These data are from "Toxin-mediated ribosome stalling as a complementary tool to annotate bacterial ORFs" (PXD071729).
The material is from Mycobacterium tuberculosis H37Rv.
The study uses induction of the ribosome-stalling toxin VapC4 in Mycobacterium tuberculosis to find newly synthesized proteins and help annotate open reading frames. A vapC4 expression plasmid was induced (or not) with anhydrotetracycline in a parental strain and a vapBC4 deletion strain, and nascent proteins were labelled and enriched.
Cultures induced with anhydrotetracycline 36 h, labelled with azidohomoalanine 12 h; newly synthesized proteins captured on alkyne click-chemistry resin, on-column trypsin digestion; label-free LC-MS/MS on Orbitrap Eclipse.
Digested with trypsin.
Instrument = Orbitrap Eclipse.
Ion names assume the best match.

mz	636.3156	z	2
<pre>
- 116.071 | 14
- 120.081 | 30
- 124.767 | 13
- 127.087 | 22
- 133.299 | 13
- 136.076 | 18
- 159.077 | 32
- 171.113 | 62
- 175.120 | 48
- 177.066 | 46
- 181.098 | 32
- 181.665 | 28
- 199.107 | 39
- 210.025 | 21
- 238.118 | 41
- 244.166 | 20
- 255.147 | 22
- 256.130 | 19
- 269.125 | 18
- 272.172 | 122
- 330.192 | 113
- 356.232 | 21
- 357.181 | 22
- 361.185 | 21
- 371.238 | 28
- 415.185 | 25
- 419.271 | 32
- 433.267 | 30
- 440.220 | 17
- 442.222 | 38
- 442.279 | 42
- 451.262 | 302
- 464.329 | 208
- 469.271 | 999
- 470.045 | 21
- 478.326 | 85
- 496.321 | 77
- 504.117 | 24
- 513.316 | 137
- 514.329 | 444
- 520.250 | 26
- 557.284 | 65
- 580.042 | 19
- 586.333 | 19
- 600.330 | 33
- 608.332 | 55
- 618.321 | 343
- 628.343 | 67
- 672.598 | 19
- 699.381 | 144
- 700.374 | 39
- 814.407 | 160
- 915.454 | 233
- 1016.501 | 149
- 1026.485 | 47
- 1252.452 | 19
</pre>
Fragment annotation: 175.120 (y1) | 272.172 (y2) | 371.238 (y3) | 442.279 (y4) | 513.316 (y5) | 628.343 (y6) | 699.381 (y7) | 814.407 (y8) | 915.454 (y9) | 1016.501 (y10) | 557.284 (y11 2+) | 159.077 (b2) | 256.130 (b3) | 357.181 (b4) | 255.147 (y2-NH3) | 238.118 (b3-H2O) | 440.220 (b5-H2O) | 415.185 (internal PTTD)
Putative IDs:
1. TGPTTDADAAVPR (99%)
Chemical formula: C52H86N16O21; Error: +1.0 ppm; Neutral mass: 1270.617 Da